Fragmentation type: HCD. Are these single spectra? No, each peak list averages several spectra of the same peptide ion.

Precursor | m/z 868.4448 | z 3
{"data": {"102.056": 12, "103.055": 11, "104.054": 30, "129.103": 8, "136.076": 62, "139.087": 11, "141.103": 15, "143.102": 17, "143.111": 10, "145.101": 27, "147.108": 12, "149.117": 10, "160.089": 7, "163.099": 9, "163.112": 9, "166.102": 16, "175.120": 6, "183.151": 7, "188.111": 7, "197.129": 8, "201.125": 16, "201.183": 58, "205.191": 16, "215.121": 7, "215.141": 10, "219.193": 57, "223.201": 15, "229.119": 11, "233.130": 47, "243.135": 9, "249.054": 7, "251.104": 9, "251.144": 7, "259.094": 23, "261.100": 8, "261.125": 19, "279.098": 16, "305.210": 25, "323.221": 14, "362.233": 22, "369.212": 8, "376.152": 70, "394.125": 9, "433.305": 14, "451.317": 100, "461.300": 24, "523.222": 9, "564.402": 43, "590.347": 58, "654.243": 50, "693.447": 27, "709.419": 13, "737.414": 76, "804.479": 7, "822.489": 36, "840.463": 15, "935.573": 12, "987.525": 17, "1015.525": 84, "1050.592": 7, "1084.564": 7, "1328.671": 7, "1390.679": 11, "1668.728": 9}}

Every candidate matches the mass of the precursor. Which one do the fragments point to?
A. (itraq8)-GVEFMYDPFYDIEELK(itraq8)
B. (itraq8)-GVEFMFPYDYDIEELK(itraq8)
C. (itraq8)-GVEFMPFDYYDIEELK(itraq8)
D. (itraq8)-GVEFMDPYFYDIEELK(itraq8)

B
Matched ions (b and y): 12 for A, 14 for B, 12 for C and 12 for D.

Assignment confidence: almost certain
Annotation: 451.32 y1, 1015.53 b6, 737.41 b4, 376.15 internal PYD, 136.08 Y immonium, 590.35 b3, 654.24 internal PYDYD, 233.13 internal PY-CO, 564.40 y2, 822.49 y4, 104.05 M immonium, 693.45 y3, 305.21 whole tag, 461.30 b2, 259.09 internal EE, 362.23 b1, 261.13 internal PY, 987.53 a6, 279.10 internal YD, 201.13 internal VE-CO, 433.31 a2, 709.42 a4, 935.57 y5, 102.06 E immonium, 229.12 internal VE, 1390.68 b9, 215.14 internal IE-CO, 394.13 internal DYD, 251.10 internal YD-CO, 243.14 internal IE, 1668.73 b11, 523.22 internal FPYD, 804.48 y4-H2O, 1050.59 y6, 1328.67 y8